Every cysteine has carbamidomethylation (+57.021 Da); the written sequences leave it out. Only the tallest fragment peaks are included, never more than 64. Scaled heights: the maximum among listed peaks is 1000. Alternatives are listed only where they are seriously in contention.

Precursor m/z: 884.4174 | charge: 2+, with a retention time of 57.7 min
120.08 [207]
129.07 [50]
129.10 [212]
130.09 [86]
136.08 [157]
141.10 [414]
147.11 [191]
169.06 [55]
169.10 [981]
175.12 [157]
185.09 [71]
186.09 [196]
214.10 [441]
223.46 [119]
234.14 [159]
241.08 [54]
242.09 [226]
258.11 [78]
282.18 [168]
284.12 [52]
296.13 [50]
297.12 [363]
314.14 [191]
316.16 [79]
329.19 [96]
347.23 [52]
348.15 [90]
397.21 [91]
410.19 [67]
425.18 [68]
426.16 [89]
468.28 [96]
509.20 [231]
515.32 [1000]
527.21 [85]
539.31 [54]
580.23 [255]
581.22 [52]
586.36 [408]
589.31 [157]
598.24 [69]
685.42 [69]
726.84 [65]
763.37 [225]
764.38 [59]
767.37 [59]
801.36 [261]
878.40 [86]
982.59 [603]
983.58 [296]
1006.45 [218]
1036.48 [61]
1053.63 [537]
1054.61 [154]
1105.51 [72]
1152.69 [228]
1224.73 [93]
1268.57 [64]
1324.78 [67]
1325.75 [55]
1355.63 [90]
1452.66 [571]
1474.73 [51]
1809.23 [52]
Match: PAFPSYVQDSSPYPGR [99%]
PTMs: none; Theoretical neutral mass: 1766.8264 Da; Explained intensity: 31%; Bond coverage: 10 of 15; Source protein: Retinoic acid-induced protein 1 (Rai1, Q61818); Location: 89-104; Taxon: Mus musculus
Annotated peaks: 120.08 [Imm-F], 136.08 [Imm-Y], 141.10 [a2], 169.10 [b2], 175.12 [y1], 316.16 [b3], 329.19 [y3], 348.15 [internal PSY], 589.31 [y5], 726.84 [y13++], 763.37 [y7], 878.40 [y8], 1006.45 [y9], 1105.51 [y10], 1268.57 [y11], 1452.66 [y13]

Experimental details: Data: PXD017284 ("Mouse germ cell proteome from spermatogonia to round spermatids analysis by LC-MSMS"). The biological source of the sample is Mus musculus. Conditions of this sample: material: male germ cells; fraction: fraction 3. Proteins were proteolysed with trypsin. Tandem mass spectra were obtained on Q Exactive HF by means of HCD fragmentation.